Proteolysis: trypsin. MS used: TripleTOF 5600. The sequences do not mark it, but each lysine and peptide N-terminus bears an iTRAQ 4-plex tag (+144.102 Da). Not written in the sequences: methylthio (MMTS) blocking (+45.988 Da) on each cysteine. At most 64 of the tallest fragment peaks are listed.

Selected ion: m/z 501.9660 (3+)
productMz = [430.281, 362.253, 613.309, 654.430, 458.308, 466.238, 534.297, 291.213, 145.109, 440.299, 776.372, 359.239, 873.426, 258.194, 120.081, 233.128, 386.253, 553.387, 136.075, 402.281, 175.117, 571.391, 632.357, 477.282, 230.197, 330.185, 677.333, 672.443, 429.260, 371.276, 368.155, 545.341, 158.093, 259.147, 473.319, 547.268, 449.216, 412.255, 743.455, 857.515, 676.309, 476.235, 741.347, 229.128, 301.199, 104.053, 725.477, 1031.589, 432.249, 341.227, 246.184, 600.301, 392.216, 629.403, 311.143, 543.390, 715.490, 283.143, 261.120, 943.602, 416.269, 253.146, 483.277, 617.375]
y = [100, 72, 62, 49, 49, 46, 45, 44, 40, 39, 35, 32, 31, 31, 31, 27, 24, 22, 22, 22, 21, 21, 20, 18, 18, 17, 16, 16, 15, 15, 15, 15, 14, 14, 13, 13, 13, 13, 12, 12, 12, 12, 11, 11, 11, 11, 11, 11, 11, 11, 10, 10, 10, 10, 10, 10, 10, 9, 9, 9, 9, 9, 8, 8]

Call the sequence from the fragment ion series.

Converting the precursor at m/z 501.9660 (3+) to neutral mass gives 1502.876 Da.

Beginning at water plus a proton (19.018), read the y ions from the C-terminus:
y1 291.213: +272.195 = K(+144.10)
y2 362.253: +71.040 = A
y3 477.282: +115.029 = D
y4 534.297: +57.015 = G
Remainder from the last y ion to MH+: 969.59 = a gap, not read here

b fragments, read from the N-terminus, starting with one proton (1.007):
b1 258.194: +257.187 = L/I with the terminal +144.10
b2 371.276: +113.082 = L/I
b3 458.308: +87.032 = S
b4 571.391: +113.083 = L/I
b5 672.443: +101.052 = T
b7 857.515: +185.072 = possibly A + N, or G + Q (order not shown)

Across the two ladders, b 857.515 to the complement of y 534.297: 113.08 = L/I

Putting the steps together: LLSLT[185.072]LGDAK. This is not a full sequence. Mass does not tell L from I, so L stands for either.

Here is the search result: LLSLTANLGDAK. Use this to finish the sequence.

185.072: AN, 185.080 by calculation
The whole peptide comes to 1502.891 Da, against 1502.876 measured.

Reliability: almost certain
Fragment matches:
* 362.25 = y2
* 654.43 = b5-H2O
* 458.31 = b3
* 534.30 = y4
* 291.21 = y1
* 145.11 = cleaved tag
* 440.30 = b3-H2O
* 258.19 = b1
* 553.39 = b4-H2O
* 571.39 = b4
* 477.28 = y3
* 230.20 = a1
* 672.44 = b5
* 371.28 = b2
* 857.52 = b7
* 725.48 = b6-H2O